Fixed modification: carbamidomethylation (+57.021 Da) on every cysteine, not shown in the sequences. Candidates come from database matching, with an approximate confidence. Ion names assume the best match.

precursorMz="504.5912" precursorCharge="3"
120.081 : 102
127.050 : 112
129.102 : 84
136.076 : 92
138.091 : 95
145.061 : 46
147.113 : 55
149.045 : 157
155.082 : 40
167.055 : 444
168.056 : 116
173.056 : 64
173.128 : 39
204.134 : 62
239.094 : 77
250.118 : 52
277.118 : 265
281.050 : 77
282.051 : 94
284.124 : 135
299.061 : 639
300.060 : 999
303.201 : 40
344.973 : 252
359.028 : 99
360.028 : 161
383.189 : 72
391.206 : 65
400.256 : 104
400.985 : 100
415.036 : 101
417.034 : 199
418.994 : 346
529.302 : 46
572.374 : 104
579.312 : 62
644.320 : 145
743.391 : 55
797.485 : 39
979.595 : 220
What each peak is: 147.113 -> y1 +K; 204.134 -> y2 +G; 303.201 -> y3 +V; 400.256 -> y4 +P; 529.302 -> y5 +E; 644.320 -> y6 +D; 743.391 -> y7 +V; 173.056 -> b2 +GD; 129.102 -> y1-18; 145.061 -> a2
Proposed peptides:
1. GDPDAVLTVDEPVGK - fairly confident, 90%
Modifications: none; Calculated monoisotopic mass: 1510.7515 Da; Precursor error: +0.2 ppm; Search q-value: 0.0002

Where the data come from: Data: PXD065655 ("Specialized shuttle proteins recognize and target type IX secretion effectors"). The sample was obtained from Flavobacterium johnsoniae. Cells cross-linked with DSSO, lysed in DDM, anti-GFP agarose pull-down, short SDS-PAGE stacking, in-gel trypsin digest; nanoLC C18 50 cm, Q Exactive Plus, data-dependent top-10 HCD, label-free quantification. Conditions of this sample: strain: CJ1827 (streptomycin-resistant derivative of ATCC 17061); material: cell lysate; medium: Casitone Yeast Extract (CYE); extract: anti-GFP co-immunoprecipitation after DSSO cross-linking. For digestion, trypsin was used. For these measurements the instrument was Q Exactive Plus. Peaks come from MaxQuant's processed lists, in which most multiply charged fragments are given as 1+.